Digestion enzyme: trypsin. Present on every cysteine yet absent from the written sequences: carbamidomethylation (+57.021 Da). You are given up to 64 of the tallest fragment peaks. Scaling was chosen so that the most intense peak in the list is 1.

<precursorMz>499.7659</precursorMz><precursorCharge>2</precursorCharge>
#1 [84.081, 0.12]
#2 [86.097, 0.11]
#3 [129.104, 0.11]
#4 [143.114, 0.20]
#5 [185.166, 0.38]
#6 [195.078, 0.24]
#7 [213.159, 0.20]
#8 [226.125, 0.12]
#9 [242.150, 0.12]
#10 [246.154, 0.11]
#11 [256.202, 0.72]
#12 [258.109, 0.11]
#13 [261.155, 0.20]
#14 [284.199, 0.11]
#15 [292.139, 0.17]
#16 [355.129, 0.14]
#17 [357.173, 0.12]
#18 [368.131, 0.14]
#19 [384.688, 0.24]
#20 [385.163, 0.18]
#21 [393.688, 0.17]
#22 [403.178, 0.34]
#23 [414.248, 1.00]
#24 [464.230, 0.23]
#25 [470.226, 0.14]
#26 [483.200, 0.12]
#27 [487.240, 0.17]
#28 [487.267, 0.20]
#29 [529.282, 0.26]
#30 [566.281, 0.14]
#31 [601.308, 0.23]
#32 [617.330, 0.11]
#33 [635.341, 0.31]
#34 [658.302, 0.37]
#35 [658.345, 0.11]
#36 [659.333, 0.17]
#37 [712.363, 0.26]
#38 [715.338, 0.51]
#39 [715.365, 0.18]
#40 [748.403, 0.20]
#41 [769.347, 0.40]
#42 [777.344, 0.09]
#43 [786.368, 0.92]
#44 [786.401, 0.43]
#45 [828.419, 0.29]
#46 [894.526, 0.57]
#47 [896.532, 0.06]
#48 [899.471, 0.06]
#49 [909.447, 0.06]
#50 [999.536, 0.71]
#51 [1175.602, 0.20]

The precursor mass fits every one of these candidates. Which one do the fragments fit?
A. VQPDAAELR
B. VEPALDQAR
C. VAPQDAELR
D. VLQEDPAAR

D
How many b and y ions match? 1 for A, 2 for B, 2 for C and 8 for D.

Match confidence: almost certain, 99%
Marked peaks: y2+ 246.154; y4+ 414.248; y5+ 529.282; y6+ 658.302; y7+ 786.368; y7++ 393.688; y8+ 899.471; b2+ 213.159; y7-NH3+ 769.347; y7-H2O++ 384.688; a2+ 185.166; immonium L/I 86.097